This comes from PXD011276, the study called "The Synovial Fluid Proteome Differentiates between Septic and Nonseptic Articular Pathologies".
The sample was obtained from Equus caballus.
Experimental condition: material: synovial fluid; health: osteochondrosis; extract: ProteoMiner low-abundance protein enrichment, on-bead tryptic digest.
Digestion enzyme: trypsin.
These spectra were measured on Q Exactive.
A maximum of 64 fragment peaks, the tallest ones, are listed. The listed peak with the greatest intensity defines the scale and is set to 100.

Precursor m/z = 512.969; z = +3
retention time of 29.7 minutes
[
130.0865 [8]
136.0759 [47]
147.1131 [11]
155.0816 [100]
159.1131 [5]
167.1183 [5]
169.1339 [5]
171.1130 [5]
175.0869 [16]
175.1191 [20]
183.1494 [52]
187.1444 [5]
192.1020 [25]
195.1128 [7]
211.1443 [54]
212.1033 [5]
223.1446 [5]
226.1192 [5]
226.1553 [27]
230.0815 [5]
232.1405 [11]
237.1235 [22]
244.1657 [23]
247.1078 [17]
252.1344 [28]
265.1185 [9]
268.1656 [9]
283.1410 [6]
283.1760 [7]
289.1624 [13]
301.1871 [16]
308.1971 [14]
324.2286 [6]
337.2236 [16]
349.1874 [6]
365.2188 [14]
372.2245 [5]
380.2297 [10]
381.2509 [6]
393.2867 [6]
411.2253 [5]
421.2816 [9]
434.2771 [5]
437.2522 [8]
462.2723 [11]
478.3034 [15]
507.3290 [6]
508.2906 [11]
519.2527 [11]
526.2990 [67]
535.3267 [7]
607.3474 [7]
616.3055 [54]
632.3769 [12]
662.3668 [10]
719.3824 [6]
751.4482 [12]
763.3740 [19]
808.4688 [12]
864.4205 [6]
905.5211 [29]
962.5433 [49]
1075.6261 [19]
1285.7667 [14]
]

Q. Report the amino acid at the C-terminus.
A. Lysine, K.

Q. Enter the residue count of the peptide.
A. The peptide has 17 residues.

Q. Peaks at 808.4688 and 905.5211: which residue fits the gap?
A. The gap comes to 97.0523. The residue that fits is proline (P), residue mass 97.0528.

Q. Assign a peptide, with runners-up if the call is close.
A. PGPPLLGPGPKPGAGPK
Estimated confidence: 99%
Alternatives: none

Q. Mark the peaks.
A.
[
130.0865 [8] y1-NH3
136.0759 [47] ?
147.1131 [11] y1
155.0816 [100] b2
159.1131 [5] ?
167.1183 [5] ?
169.1339 [5] ?
171.1130 [5] ?
175.0869 [16] ?
175.1191 [20] ?
183.1494 [52] ?
187.1444 [5] ?
192.1020 [25] ?
195.1128 [7] ?
211.1443 [54] ?
212.1033 [5] internal GPG
223.1446 [5] ?
226.1192 [5] internal PGA
226.1553 [27] y2-H2O
230.0815 [5] ?
232.1405 [11] ?
237.1235 [22] ?
244.1657 [23] y2
247.1078 [17] ?
252.1344 [28] b3
265.1185 [9] ?
268.1656 [9] internal LGP
283.1410 [6] internal PGAG
283.1760 [7] y3-H2O
289.1624 [13] ?
301.1871 [16] y3
308.1971 [14] internal PPL
324.2286 [6] internal PLL
337.2236 [16] ?
349.1874 [6] b4
365.2188 [14] internal GPPL
372.2245 [5] y4
380.2297 [10] internal PGPK
381.2509 [6] internal PLLG
393.2867 [6] ?
411.2253 [5] ?
421.2816 [9] internal PPLL
434.2771 [5] a5
437.2522 [8] ?
462.2723 [11] b5
478.3034 [15] internal PPLLG
507.3290 [6] ?
508.2906 [11] internal PKPGAG
519.2527 [11] ?
526.2990 [67] y6
535.3267 [7] internal PLLGPG
607.3474 [7] ?
616.3055 [54] ?
632.3769 [12] b7
662.3668 [10] ?
719.3824 [6] ?
751.4482 [12] y8
763.3740 [19] ?
808.4688 [12] y9
864.4205 [6] ?
905.5211 [29] y10
962.5433 [49] y11
1075.6261 [19] y12
1285.7667 [14] y14
]

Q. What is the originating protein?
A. Procollagen C-endopeptidase enhancer (PCOLCE, F6WZ69), residues 328 to 344.

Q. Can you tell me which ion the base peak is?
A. The signal at m/z 155.0816 corresponds to b2, namely the first 2 residues (PG), charge 1+.

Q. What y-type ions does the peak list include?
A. y1, y2, y3, y4, y6, y8, y9, y10, y11, y12 and y14.